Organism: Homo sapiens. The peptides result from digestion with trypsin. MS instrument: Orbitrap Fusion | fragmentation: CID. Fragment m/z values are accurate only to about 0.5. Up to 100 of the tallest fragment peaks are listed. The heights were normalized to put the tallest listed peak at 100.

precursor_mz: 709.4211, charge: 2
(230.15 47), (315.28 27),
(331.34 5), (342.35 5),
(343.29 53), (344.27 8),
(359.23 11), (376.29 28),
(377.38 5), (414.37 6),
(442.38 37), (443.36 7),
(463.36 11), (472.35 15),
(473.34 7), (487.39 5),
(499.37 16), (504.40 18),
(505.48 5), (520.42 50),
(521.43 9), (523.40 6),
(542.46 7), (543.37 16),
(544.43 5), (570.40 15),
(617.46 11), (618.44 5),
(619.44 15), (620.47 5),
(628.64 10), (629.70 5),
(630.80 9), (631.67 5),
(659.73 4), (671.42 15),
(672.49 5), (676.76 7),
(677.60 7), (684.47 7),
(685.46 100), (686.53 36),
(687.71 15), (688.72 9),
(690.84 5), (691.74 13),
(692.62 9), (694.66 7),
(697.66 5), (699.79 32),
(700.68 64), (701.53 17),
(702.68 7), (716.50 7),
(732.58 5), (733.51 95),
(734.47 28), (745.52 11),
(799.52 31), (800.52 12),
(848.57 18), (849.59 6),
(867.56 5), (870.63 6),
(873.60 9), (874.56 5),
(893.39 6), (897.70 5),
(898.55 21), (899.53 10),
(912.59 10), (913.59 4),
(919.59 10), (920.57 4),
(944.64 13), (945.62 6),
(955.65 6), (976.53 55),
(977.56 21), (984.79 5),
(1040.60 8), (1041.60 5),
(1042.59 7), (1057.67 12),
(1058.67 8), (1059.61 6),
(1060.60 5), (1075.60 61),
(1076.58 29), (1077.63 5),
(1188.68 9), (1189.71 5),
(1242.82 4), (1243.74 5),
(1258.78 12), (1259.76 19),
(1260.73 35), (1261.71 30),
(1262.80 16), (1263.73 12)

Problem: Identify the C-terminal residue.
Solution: Residue: lysine (K).

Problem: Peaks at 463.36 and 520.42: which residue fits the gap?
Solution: The peaks are 57.06 apart, matching glycine (G) with residue mass 57.02.

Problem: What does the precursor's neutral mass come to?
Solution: Multiplying (m/z − 1.00728) by 2 gives a neutral mass of 1416.828 Da.

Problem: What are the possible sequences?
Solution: (+229.16)-IVGADNVGSK(+229.16) 0.99

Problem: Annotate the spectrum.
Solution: 376.29 -> y(1), 463.36 -> y(2), 520.42 -> y(3), 619.44 -> y(4), 733.51 -> y(5), 848.57 -> y(6), 919.59 -> y(7), 976.53 -> y(8), 1075.60 -> y(9), 343.29 -> b(1), 442.38 -> b(2), 499.37 -> b(3), 570.40 -> b(4), 685.46 -> b(5), 799.52 -> b(6), 898.55 -> b(7), 955.65 -> b(8), 1042.59 -> b(9), 716.50 -> y(5)-NH3, 1057.67 -> y(9)-H2O, 315.28 -> a(1), 414.37 -> a(2), 542.46 -> a(4), 700.68 -> p-H2O²⁺, 377.38 -> y(1) 13C, 443.36 -> b(2) 13C, 521.43 -> y(3) 13C, 620.47 -> y(4) 13C, 686.53 -> b(5) 13C, 734.47 -> y(5) 13C, 800.52 -> b(6) 13C, 849.59 -> y(6) 13C, 899.53 -> b(7) 13C, 920.57 -> y(7) 13C, 977.56 -> y(8) 13C, 1076.58 -> y(9) 13C

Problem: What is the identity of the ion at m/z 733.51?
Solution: Ion y(5) is the peak at m/z 733.51: the last 5 residues (NVGSK), charge 1+.

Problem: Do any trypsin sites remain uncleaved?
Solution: There are none.

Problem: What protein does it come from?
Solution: Putative ribosomal protein uL10-like (RPLP0P6, Q8NHW5), residues 29 to 38; number of other genes with the same peptide: 1.

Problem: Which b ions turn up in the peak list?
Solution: b1, b2, b3, b4, b5, b6, b7, b8 and b9.